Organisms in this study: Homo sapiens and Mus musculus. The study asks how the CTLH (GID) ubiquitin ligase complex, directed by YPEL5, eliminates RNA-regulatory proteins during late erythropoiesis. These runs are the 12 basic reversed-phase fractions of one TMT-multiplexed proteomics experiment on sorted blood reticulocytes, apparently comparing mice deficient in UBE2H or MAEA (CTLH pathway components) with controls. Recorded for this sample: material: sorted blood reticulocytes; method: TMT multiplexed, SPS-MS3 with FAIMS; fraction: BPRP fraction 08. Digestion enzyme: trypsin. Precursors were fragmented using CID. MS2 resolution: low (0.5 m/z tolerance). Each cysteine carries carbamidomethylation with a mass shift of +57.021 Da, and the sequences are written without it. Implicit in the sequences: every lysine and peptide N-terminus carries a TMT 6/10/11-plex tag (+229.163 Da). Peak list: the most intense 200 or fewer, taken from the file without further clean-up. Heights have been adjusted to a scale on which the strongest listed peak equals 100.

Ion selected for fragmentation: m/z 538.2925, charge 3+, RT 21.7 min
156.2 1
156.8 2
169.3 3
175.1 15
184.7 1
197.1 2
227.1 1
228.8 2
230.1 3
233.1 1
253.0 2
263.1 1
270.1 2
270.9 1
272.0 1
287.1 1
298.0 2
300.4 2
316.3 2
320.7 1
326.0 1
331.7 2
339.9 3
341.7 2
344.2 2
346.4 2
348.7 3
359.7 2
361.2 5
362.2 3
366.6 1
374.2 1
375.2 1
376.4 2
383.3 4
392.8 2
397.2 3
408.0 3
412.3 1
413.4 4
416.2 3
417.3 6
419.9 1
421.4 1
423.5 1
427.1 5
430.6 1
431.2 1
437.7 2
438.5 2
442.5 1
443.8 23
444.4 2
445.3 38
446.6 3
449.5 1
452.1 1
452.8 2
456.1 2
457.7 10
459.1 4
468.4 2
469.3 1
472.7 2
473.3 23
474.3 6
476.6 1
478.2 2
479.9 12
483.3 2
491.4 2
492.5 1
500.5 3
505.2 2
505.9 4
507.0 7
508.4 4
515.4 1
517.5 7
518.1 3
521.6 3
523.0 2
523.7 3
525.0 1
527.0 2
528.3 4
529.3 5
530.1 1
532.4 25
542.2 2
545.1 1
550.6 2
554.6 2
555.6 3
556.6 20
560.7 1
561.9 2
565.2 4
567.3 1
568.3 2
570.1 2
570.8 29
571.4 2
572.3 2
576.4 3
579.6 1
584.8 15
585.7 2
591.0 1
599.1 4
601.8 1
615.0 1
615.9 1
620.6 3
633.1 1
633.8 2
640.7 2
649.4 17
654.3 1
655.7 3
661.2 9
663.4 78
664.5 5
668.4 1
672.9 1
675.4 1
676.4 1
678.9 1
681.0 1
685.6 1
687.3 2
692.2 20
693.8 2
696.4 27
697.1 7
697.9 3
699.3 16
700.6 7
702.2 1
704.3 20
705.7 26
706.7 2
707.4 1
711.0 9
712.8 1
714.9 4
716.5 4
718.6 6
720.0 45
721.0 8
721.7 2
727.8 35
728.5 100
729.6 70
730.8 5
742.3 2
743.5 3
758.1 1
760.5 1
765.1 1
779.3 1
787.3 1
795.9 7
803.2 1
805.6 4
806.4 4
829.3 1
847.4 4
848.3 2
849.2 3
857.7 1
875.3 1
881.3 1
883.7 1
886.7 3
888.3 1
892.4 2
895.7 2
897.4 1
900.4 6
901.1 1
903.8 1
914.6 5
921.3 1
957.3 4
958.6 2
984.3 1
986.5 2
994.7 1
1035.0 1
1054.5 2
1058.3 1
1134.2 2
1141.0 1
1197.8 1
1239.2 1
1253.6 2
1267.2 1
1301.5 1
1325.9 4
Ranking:
  GSAPPGPVPEGQIR + a sodium ion in place of a proton (+21.982 Da) (site open) | 0.90
Species: Mus musculus
Precursor neutral mass: 1611.856 Da
Annotated peaks: y1 (175.1) | y3 (416.2) | a3 (417.3) | b3 (445.3) | y4 (473.3) | y4 M+1 (474.3) | precursor-18^3 (532.4) | b4 (542.2) | b10^2 (570.8) | y11^2 (584.8) | y12^2 (620.6) | b12^2 (663.4) | b6 (696.4) | y6-17 (704.3) | b13-18^2 (711.0) | b13^2 (720.0)